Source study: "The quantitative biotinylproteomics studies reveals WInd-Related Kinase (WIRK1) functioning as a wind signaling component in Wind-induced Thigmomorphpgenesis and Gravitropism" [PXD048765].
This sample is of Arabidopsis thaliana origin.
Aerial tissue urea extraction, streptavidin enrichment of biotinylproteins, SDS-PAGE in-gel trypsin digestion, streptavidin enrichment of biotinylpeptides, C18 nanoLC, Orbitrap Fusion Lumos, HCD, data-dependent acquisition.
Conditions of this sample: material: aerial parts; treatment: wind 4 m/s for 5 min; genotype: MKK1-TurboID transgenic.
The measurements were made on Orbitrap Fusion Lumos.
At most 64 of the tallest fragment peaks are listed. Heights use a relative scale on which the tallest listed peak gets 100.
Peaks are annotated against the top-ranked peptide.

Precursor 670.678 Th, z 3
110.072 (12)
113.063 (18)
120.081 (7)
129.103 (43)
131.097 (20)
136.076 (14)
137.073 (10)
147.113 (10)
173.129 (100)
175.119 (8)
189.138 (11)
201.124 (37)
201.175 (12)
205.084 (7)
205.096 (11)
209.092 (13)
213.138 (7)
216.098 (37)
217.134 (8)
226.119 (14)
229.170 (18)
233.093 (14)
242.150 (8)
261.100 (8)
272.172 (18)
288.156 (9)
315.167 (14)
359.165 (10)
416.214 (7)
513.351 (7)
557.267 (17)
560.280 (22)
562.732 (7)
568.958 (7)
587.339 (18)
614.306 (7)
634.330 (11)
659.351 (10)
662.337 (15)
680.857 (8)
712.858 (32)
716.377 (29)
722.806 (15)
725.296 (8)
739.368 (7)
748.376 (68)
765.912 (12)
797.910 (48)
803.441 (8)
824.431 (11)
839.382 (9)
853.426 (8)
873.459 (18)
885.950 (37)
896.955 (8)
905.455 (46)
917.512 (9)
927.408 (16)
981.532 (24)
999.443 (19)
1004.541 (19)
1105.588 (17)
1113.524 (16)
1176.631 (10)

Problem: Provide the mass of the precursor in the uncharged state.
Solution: 2009.012 Da, found by subtracting 1.00728 from the m/z and multiplying the difference by 3.

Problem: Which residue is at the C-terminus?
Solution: The residue is arginine (R).

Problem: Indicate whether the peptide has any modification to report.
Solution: Yes, it is modified: oxidation on M8.

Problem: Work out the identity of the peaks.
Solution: {"173.129": "a(2)", "175.119": "y(1)", "201.124": "b(2)", "216.098": "internal-SQ", "272.172": "y(2)", "288.156": "b(3)", "315.167": "internal-SQV", "416.214": "b(4)", "513.351": "y(4)", "662.337": "y(12)^2", "680.857": "y(13)-CH4SO^2", "712.858": "y(13)^2", "716.377": "y(14)-CH4SO^2", "739.368": "y(14)-H2O^2", "748.376": "y(14)^2", "765.912": "y(15)-CH4SO^2", "797.910": "y(15)^2", "853.426": "y(16)-NH3^2", "917.512": "y(8)", "1004.541": "y(9)", "1105.588": "y(10)", "1176.631": "y(11)"}

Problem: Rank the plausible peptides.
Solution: SISQVATM[Oxidation]ATSSSTEKLPR
Assignment confidence: 0.99

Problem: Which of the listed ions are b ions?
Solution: b2, b3 and b4.

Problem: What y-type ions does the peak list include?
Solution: y1, y2, y4, y8, y9, y10, y11, y12, y13, y14 and y15.

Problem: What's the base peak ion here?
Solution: The peak at m/z 173.129 belongs to a(2), i.e. the first 2 residues (SI), charge 1+, minus CO.